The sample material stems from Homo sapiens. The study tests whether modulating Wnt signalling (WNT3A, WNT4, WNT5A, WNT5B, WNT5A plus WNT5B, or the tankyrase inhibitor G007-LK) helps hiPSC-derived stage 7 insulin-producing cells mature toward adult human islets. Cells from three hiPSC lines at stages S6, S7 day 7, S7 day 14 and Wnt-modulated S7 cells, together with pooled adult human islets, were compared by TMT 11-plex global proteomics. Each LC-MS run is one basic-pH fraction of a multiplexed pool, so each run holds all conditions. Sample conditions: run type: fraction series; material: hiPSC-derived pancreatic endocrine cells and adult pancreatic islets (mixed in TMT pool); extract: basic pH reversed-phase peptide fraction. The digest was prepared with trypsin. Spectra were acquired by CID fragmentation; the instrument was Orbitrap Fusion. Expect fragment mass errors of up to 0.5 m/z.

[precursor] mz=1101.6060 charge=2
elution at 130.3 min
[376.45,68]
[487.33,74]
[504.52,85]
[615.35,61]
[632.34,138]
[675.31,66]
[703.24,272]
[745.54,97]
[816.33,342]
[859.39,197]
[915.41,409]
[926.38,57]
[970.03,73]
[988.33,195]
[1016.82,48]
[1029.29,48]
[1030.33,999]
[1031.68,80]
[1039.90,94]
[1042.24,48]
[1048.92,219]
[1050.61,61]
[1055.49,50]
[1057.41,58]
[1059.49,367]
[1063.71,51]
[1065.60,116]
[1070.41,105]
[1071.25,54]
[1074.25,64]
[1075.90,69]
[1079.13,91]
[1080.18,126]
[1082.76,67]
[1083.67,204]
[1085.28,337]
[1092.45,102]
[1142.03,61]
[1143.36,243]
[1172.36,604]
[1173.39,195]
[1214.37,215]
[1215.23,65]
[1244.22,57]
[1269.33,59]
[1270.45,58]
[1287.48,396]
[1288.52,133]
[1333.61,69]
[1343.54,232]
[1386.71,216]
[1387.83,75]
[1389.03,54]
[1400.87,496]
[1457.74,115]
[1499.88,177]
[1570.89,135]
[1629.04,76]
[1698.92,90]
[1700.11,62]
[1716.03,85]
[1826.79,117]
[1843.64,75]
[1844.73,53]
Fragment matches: 632.34 -> y3; 745.54 -> y4; 859.39 -> y5; 988.33 -> y6; 1059.49 -> y7; 1172.36 -> y8; 1287.48 -> y9; 1386.71 -> y10; 1499.88 -> y11; 1716.03 -> y13; 703.24 -> b4; 816.33 -> b5; 915.41 -> b6; 1030.33 -> b7; 1143.36 -> b8; 1214.37 -> b9; 1343.54 -> b10; 1457.74 -> b11; 1570.89 -> b12; 1826.79 -> b14; 615.35 -> y3-NH3; 675.31 -> a4; 1698.92 -> b13 or y13-NH3; 1092.45 -> parent-H2O^2+; 1173.39 -> y8 M+1; 1215.23 -> b9 M+1; 1288.52 -> y9 M+1; 1387.83 -> y10 M+1
Candidates, best first: {"[TMT6plex]-EQSELVDLAENIQQK[TMT6plex]": "confident, 99%"}
Modified residues: a TMT 6/10/11-plex tag on the N-terminus and a TMT 6/10/11-plex tag on K15
Elemental formula: C89[13C]8H162N22[15N]2O33
Calculated mass: 2201.1945 Da
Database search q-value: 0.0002
Neutral mass: 2201.197 Da
Residues whose order the peaks leave open: E1-Q2, S3-E4